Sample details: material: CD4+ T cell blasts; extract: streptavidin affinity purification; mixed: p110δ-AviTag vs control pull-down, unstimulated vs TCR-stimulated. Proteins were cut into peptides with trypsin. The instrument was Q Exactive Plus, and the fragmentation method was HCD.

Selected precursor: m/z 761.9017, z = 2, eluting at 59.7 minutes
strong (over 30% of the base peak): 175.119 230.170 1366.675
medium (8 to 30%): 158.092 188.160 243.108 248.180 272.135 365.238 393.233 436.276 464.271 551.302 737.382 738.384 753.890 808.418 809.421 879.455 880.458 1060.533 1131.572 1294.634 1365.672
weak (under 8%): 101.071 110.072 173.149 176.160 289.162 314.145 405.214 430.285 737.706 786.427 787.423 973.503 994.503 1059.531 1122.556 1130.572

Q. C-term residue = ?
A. Arginine, written R.

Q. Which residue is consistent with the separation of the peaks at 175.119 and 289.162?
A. The residue mass of asparagine (N) is 114.043, which matches the gap of 114.043.

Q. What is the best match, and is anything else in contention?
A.
  [TMT6plex]-YASWAANQINR 0.99

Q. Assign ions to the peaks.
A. y(1) = 175.12 | y(2) = 289.16 | y(7) = 786.43 | y(9) = 1059.53 | y(10) = 1130.57 | b(1) = 393.23 | b(2) = 464.27 | b(3) = 551.30 | b(4) = 737.38 | b(5) = 808.42 | b(6) = 879.46 | y(1)-NH3 = 158.09 | y(2)-NH3 = 272.14 | a(1) = 365.24 | a(2) = 436.28 | internal ANQ = 314.15 | imm(Q) = 101.07 | tag ion = 230.17